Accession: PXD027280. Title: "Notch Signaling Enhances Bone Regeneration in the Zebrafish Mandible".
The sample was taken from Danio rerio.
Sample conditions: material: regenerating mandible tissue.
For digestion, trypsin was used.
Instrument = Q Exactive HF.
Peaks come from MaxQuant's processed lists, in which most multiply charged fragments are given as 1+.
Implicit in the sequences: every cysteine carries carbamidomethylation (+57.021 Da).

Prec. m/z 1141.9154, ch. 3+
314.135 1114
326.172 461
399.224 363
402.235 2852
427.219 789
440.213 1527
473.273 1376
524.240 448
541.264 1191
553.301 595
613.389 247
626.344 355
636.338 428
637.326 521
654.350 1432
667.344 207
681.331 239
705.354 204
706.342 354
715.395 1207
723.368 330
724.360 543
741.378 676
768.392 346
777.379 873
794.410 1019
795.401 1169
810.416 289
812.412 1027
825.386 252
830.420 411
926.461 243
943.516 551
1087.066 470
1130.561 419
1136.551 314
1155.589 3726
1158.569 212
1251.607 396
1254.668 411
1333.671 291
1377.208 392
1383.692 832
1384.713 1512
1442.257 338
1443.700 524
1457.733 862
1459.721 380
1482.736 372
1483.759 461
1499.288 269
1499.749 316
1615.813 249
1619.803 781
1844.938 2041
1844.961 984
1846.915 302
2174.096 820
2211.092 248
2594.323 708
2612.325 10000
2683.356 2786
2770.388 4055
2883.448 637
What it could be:
#1 TPDLNLSAPNLDVQTPGAHVEVPDIDIEAPSAK [0.99]
Modified residues: none
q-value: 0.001
Source protein: Neuroblast differentiation-associated protein AHNAK (si:ch211-125o16.4, A0A8M2B557)
Position in protein: 839-871
Neutral mass: 3422.724 Da
Order not shown by the fragments: T1-D3, P9-D12, V13-T15, P16-A18, H19-V20, P23-D24, I27-E28, P30-K33
Peak labels:
- 2612.33: y25
- 2770.39: y27
- 1155.59: y11
- 402.24: y4
- 2683.36: y26
- 1844.94: y18
- 440.21: internal PDLN
- 654.35: b6
- 473.27: y5
- 715.40: y7
- 541.26: b5
- 795.40: b8-NH3
- 314.14: b3
- 812.41: b8
- 794.41: b8-H2O
- 1383.69: y13
- 427.22: b4
- 1619.80: y15
- 2594.32: b25
- 741.38: b7
- 2883.45: y28
- 553.30: internal PDLNL
- 943.52: y9
- 724.36: b7-NH3
- 637.33: b6-NH3
- 1087.07: y21++
- 326.17: internal PDL
- 524.24: b5-NH3
- 636.34: b6-H2O
- 1254.67: y12
- 830.42: y8
- 1251.61: b12
- 1377.21: y27-NH3++
- 399.22: a4
- 1442.26: y28++
- 723.37: b7-H2O
- 1333.67: b13-NH3
- 810.42: y15++
- 1499.29: y29++
- 667.34: internal PNLDVQ